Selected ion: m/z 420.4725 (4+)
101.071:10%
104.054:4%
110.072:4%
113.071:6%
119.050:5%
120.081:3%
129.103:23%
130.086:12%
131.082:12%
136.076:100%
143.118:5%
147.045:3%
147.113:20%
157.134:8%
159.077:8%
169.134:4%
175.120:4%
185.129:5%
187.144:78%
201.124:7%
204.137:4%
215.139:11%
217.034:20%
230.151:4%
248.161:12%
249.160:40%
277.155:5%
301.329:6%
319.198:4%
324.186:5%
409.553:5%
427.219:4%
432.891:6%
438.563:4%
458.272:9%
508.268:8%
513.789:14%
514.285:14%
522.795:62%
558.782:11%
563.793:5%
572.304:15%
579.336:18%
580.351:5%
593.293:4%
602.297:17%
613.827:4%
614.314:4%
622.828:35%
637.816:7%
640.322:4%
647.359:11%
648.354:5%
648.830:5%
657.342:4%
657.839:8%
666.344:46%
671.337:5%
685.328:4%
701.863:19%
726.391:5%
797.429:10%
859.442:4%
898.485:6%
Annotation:
m/z 147.11: y1 +K
m/z 647.36: y5
m/z 324.19: y5^2
m/z 859.44: y7 +PD
m/z 572.30: y9^2 +QR
m/z 622.83: y10^2 +T
m/z 666.34: y11^2 +S
m/z 701.86: y12^2 +A
m/z 277.16: b2 +YI
m/z 129.10: y1-H2O
m/z 130.09: y1-NH3
m/z 563.79: y9-NH3^2
m/z 613.83: y10-H2O^2
m/z 614.31: y10-NH3^2
m/z 657.34: y11-H2O^2
m/z 249.16: a2
m/z 131.08: internal AS-CO
m/z 157.13: internal IA-CO
m/z 159.08: internal AS
m/z 185.13: internal IA
m/z 101.07: imm Q
m/z 136.08: imm Y
Suggested sequence: YIASTQRPDGTWRK - very strong
Mods: none; Elemental formula: C74H115N23O22; Calculated mass: 1677.8587 Da; Precursor mass error: +1.3 ppm; Explained intensity: 48%; Taxon: Mus musculus; Stretches of unproven order: Y1-I2, Q6-R7, P8-D9, G10-R13

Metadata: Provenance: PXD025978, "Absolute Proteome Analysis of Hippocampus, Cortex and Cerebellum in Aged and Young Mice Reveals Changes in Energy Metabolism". Organism(s): Mus musculus. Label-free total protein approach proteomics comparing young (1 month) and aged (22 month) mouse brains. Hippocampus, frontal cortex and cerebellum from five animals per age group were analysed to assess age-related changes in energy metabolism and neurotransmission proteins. Conditions of this sample: strain: C57BL/10J; extract: SDS lysate, MED FASP LysC and trypsin digest. Protease: trypsin. Recorded with HCD fragmentation (instrument: Q Exactive HF).